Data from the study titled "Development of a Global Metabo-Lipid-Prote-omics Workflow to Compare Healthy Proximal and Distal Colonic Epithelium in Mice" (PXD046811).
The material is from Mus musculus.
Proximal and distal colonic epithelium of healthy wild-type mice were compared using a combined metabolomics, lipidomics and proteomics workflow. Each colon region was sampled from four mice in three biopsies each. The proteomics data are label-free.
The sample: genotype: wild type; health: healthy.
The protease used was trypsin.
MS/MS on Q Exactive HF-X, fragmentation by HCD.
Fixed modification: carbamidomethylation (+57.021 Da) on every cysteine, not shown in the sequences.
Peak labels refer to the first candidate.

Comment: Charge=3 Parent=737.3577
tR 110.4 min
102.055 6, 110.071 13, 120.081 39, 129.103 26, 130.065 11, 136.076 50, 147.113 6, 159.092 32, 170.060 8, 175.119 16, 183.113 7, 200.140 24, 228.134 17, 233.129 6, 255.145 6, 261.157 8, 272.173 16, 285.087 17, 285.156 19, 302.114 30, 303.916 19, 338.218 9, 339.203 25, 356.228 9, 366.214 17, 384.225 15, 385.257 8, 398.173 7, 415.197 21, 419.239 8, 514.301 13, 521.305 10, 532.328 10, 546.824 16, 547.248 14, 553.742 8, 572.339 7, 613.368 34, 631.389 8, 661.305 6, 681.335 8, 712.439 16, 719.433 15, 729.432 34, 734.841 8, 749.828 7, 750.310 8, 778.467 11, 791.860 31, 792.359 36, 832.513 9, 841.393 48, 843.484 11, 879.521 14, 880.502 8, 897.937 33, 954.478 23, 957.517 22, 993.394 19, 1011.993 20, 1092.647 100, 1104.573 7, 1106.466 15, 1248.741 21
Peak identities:
175.119 y(1)
272.173 y(2)
385.257 y(3)
514.301 y(4)
613.368 y(5)
712.439 y(6)
843.484 y(7)
957.517 y(8)
750.310 b(6)
993.394 b(8)
1106.466 b(9)
553.742 b(9)^2
749.828 b(12)^2
255.145 y(2)-17
102.055 imm E
120.081 imm F
136.076 imm Y
Ranked matches:
#1 ARN(deam)DEYENLFNMVVEIPR [probable]
#2 ARNDEYEN(deam)LFNMVVEIPR [unlikely]
Monoisotopic mass: 2209.0474 Da | Error: +1.8 ppm | Bonds covered: 11 of 17 | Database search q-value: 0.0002 | Taxon: Mus musculus | Precursor neutral mass: 2209.051 Da | Residues whose order the peaks leave open: A1-Y6, E7-N8